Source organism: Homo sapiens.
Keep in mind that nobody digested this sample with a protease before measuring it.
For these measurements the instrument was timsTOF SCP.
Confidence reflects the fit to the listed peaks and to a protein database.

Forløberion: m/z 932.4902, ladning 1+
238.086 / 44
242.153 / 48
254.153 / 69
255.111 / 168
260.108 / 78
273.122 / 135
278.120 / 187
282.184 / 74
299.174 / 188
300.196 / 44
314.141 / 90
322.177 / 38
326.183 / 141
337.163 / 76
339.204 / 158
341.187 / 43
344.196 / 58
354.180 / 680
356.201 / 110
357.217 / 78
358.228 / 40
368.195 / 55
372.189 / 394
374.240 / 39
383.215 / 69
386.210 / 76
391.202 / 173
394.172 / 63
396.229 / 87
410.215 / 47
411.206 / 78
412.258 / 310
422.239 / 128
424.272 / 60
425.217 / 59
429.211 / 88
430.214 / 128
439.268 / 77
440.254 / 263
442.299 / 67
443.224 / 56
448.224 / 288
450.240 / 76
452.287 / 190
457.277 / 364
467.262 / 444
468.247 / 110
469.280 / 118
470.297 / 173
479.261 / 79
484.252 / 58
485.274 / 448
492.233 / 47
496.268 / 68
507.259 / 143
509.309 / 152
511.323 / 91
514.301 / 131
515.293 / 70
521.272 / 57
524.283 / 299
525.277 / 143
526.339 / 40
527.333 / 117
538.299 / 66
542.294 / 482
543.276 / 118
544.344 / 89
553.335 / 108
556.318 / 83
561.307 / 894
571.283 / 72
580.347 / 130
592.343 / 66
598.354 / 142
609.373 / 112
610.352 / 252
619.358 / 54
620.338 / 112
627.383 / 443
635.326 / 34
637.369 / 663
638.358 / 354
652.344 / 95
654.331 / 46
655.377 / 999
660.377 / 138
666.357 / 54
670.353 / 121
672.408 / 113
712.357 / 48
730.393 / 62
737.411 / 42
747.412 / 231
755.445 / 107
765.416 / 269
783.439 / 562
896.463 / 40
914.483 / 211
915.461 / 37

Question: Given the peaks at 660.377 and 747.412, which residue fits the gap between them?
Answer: It works out to 87.035, which fits serine (S) (residue mass 87.032).

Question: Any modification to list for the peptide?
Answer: No, none to report.

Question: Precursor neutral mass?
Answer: Neutral mass = 1 × (m/z − 1.00728) = 931.483 Da.

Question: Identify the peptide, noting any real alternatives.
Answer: GQSVIGLQM (high)

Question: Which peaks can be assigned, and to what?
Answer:
242.153  int(LQ)
260.108  y2-18
273.122  b3
278.120  y2
282.184  int(SVI-18)
299.174  int(GLQ)
300.196  int(SVI)
344.196  a4
354.180  b4-18
357.217  int(SVIG)
372.189  b4
391.202  y3
412.258  int(IGLQ)
430.214  y4-18
448.224  y4
457.277  a5
467.262  b5-18
468.247  b5-17
485.274  b5
514.301  a6
524.283  b6-18
525.277  b6-18 13C
542.294  b6
561.307  y5
627.383  a7
637.369  b7-18
638.358  b7-17
655.377  b7
660.377  y6
747.412  y7
755.445  a8
783.439  b8
914.483  p-18
915.461  p-17

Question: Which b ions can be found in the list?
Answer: b3, b4, b5, b6, b7 and b8.

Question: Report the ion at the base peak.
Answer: The signal at m/z 655.377 corresponds to b7, namely the first 7 residues (GQSVIGL), charge 1+.

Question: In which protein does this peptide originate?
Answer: Calponin-3 (CNN3, Q15417), residues 160 to 168.

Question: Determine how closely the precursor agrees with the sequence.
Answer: We calculate m/z 932.4870, so the error is +3.5 ppm.